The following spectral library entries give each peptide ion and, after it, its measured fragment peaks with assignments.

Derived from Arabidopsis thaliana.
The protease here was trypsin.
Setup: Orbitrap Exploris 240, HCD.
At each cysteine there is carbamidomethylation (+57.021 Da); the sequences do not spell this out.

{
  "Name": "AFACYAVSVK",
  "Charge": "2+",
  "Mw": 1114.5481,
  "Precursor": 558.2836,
  "peakList": [[110.072, 44], [115.087, 18], [120.081, 881, "Imm-F"], [127.088, 29], [129.103, 136, "y1-H2O"], [130.087, 78, "y1-NH3"], [133.043, 79, "Imm-C(cam)"], [136.076, 203, "Imm-Y"], [143.118, 59, "AV-CO internal"], [147.113, 168, "y1"], [155.082, 22], [157.134, 37], [159.113, 25, "VS-CO internal"], [171.113, 45, "AV internal"], [175.119, 54], [185.130, 17], [187.108, 21, "VS internal"], [187.145, 23], [191.102, 16], [191.118, 1000, "a2"], [197.129, 22], [201.124, 24], [204.081, 36, "AC-CO internal"], [213.087, 17], [215.049, 39], [215.140, 27], [219.114, 404, "b2"], [226.120, 32], [226.595, 29], [232.076, 91, "AC internal"], [235.110, 17, "YA internal"], [240.135, 16], [244.165, 26], [246.183, 37, "y2"], [290.151, 58, "b3"], [294.182, 30], [296.108, 34, "CY-CO internal"], [304.130, 21], [307.178, 18], [324.103, 22, "CY internal"], [333.215, 162, "y3"], [334.175, 16, "YAV internal"], [379.144, 19, "FAC internal"], [395.139, 101, "ACY internal"], [403.200, 31], [413.712, 45, "y7^2"], [430.229, 23], [432.283, 70, "y4"], [466.173, 74], [480.938, 26], [492.277, 16], [494.205, 17, "CYAV internal"], [497.284, 32], [503.320, 112, "y5"], [563.225, 30], [565.250, 29], [634.268, 45], [652.292, 17], [666.384, 230, "y6"], [674.272, 16], [728.401, 27], [772.390, 21], [826.417, 247, "y7"], [897.453, 445, "y8"]]
}
Reliability: secure, 99%